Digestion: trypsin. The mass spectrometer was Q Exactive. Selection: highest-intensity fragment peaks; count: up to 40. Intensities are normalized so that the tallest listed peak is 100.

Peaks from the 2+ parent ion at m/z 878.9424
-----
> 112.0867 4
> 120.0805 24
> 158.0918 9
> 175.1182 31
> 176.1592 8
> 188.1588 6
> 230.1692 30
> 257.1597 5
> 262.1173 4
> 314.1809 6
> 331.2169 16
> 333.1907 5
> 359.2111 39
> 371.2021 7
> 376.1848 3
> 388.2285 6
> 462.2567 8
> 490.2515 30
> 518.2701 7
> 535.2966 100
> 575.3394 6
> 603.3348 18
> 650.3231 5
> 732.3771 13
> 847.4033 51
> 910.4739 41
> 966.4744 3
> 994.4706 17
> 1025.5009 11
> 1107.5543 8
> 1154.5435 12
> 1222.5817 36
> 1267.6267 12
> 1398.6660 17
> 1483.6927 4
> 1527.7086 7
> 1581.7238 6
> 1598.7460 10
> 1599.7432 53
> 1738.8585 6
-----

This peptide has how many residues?
It contains 13 residues.

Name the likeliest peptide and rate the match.
[TMT6plex]-EMIEDFLDFGGVR (99%)

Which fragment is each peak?
112.0867 (immonium R-NH3); 120.0805 (immonium F); 158.0918 (y1-NH3); 175.1182 (y1); 230.1692 (whole tag); 257.1597 (y2-NH3); 262.1173 (int(FGG)); 314.1809 (y3-NH3); 331.2169 (a1); 359.2111 (b1); 371.2021 (y4-NH3); 376.1848 (int(DFL)); 388.2285 (y4); 462.2567 (a2); 490.2515 (b2); 518.2701 (y5-NH3); 535.2966 (y5); 575.3394 (a3); 603.3348 (b3); 650.3231 (y6); 732.3771 (b4); 847.4033 (b5); 910.4739 (y8); 966.4744 (a6); 994.4706 (b6); 1025.5009 (y9); 1107.5543 (b7); 1154.5435 (y10); 1222.5817 (b8); 1267.6267 (y11); 1398.6660 (y12); 1483.6927 (b11)

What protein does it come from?
Xaa-Pro dipeptidase (NEMVEDRAFT_v1g236342, A7RHF5), residues 438 to 450.

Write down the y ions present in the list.
y1, y4, y5, y6, y8, y9, y10, y11 and y12.

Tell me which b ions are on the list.
b1, b2, b3, b4, b5, b6, b7, b8 and b11.